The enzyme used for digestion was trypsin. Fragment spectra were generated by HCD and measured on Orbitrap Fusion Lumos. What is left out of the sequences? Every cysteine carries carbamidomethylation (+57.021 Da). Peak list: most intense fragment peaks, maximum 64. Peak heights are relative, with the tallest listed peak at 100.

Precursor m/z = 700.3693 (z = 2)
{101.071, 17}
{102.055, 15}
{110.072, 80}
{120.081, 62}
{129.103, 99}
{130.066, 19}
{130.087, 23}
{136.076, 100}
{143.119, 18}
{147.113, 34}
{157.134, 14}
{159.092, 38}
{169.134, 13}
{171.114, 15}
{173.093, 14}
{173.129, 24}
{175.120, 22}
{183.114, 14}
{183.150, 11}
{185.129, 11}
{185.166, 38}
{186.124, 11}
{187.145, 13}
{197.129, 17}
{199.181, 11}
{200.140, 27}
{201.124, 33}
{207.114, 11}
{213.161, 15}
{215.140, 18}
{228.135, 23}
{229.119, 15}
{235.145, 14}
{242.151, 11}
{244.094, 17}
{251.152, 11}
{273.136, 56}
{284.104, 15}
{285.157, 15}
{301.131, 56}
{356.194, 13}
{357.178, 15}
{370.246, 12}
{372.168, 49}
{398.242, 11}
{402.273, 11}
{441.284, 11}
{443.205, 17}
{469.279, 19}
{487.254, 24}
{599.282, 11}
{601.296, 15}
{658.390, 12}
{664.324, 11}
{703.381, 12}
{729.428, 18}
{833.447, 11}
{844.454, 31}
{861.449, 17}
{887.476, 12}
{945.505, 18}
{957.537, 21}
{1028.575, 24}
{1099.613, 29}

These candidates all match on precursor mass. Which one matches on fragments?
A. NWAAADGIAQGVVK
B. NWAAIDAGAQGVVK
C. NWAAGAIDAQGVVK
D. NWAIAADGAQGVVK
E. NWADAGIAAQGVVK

Pick B, NWAAIDAGAQGVVK. The counts of b and y ions that match are 8 for A, 11 for B, 8 for C, 8 for D and 6 for E.

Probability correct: 99%
Ions assigned:
ion	m/z
y1 +K	147.113
y4 +GVV	402.273
y7 +GAQ	658.390
y8 +A	729.428
y9 +D	844.454
y10 +I	957.537
y11 +A	1028.575
y12 +A	1099.613
b2 +NW	301.131
b3 +A	372.168
b4 +A	443.205
y1-H2O	129.103
y1-NH3	130.087
b2-NH3	284.104
a2	273.136
int. DAG	244.094
int. QGV	285.157
int. AQGV	356.194
int. IDAG	357.178
imm. Q	101.071
imm. W	159.092